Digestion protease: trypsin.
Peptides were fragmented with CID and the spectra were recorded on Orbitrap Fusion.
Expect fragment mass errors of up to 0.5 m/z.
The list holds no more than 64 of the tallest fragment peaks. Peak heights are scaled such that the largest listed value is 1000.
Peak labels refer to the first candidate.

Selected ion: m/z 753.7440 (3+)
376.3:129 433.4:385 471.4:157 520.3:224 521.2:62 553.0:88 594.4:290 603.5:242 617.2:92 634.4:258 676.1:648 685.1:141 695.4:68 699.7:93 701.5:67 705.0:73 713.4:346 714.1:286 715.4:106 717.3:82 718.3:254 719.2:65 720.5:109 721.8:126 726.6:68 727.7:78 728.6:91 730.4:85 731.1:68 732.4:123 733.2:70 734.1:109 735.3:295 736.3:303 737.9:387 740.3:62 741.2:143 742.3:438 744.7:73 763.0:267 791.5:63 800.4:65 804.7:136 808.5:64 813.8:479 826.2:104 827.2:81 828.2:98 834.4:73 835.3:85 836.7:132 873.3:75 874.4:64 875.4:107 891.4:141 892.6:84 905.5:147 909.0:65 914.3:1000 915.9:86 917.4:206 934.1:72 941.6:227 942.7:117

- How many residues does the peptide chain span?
  The peptide is 16 residues long.

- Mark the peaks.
  376.3 is y(1), 433.4 is y(2), 520.3 is y(3), 634.4 is y(4), 735.3 is y(5), 834.4 is y(6), 891.4 is y(7), 715.4 is b(4), 941.6 is b(6), 603.5 is b(8)++, 685.1 is b(9)++, 713.4 is b(10)++, 763.0 is b(11)++, 813.8 is b(12)++, 914.3 is b(14)++, 676.1 is b(9)-H2O++, 800.4 is a(5), 521.2 is y(3) isotope, 892.6 is y(7) isotope

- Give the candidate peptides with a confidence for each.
  [TMT6plex]-GQNWLIYTYGVTNSGK[TMT6plex] (prob. 0.99)

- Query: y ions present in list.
  y1, y2, y3, y4, y5, y6 and y7.

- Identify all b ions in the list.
  b4, b6, b8, b9, b10, b11, b12 and b14.

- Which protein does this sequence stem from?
  Kinesin-like protein KIF20A (KIF20A, O95235), residues 151 to 166.